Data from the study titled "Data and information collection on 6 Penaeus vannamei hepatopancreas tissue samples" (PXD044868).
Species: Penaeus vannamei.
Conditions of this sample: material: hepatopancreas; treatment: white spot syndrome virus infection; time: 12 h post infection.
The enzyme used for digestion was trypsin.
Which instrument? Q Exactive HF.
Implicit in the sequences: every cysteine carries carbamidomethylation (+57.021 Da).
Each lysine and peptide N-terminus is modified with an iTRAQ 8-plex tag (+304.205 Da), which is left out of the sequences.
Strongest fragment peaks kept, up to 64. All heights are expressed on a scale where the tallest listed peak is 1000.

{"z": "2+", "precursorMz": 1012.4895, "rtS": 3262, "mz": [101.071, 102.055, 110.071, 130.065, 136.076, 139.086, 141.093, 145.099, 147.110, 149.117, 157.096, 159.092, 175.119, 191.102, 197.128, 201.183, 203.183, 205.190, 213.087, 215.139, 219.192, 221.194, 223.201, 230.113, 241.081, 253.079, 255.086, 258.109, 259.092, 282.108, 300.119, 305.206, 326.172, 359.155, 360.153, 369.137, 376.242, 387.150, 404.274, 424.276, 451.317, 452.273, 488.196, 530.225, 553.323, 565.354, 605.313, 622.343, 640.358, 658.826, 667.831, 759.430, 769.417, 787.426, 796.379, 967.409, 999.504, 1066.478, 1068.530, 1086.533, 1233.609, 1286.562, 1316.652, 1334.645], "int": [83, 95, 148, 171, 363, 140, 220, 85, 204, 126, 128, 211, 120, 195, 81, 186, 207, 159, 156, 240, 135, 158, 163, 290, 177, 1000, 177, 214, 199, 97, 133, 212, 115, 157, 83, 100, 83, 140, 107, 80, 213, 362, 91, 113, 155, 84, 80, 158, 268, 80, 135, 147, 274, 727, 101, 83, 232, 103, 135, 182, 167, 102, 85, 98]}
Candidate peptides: {"FTSFPDSFTQEEITA": "confident"}
Precursor mass error: -4.2 ppm | Matched intensity: 38% | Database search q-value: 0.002 | Observed mass: 2022.964 Da | Cleavage: one end was not made by the enzyme
Interpreted peaks: imm(Q) 101.07, imm(E) 102.06, y2 191.10, internal-PDS-H2O 282.11, internal-PDS 300.12, internal-TQE 359.16, internal-FPD 360.15, internal-QEE-H2O 369.14, internal-QEE 387.15, a1 424.28, b1 452.27, internal-TQEE 488.20, b2 553.32, b3-H2O 622.34, b3 640.36, a4 759.43, b4-H2O 769.42, b4 787.43, b6 999.50, b7-H2O 1068.53, b7 1086.53, b8 1233.61, b9-H2O 1316.65, b9 1334.65